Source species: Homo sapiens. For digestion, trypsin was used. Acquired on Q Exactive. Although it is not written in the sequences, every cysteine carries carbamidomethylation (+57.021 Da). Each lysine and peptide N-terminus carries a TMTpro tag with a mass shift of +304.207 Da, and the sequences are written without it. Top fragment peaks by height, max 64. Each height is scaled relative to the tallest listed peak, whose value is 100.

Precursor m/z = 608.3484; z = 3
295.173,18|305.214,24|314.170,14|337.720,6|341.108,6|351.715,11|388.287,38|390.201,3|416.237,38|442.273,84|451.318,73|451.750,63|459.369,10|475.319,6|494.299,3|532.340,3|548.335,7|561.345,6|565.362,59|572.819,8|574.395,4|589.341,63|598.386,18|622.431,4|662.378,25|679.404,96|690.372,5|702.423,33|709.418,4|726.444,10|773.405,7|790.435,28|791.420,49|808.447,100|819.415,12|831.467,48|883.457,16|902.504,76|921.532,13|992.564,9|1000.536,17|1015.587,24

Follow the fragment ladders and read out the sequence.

Precursor m/z = 608.3484, charge = 3+, neutral mass = 1822.023 Da.

y series, C-terminal end first, starting from the mass of water plus a proton (19.018):
y1 451.318: +432.300 = K(+304.21)
y2 565.362: +114.044 = N
y3 679.404: +114.042 = N
y4 808.447: +129.043 = E
y5 921.532: +113.085 = L/I
y6 992.564: +71.032 = A
Remaining mass between the last y ion and MH+: 830.47 = a stretch that the mass alone does not identify

b-ion ladder, read starting at the N-terminus, from a single proton (1.007):
b1 442.273: +441.266 = H with the terminal +304.21
b2 589.341: +147.068 = F
b3 702.423: +113.082 = L/I
b4 831.467: +129.044 = E
b5 902.504: +71.037 = A
b6 1015.587: +113.083 = L/I

Spectrum assigned to HFLEAIENNK (calc. 1822.023 Da). The steps do not tell L from I, so the letters chosen there are not shown by the ladders.

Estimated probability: 99%
Peak assignments: 295.17 (b2²⁺), 305.21 (intact tag), 314.17 (internal LEA), 351.72 (b3²⁺), 390.20 (internal FLE), 416.24 (b4²⁺), 442.27 (b1), 451.32 (y1), 548.34 (y2-NH3), 561.35 (a2), 565.36 (y2), 572.82 (b7²⁺), 589.34 (b2), 662.38 (y3-NH3), 679.40 (y3), 702.42 (b3), 790.44 (y4-H2O), 791.42 (y4-NH3), 808.45 (y4), 831.47 (b4), 902.50 (b5), 921.53 (y5), 992.56 (y6), 1015.59 (b6)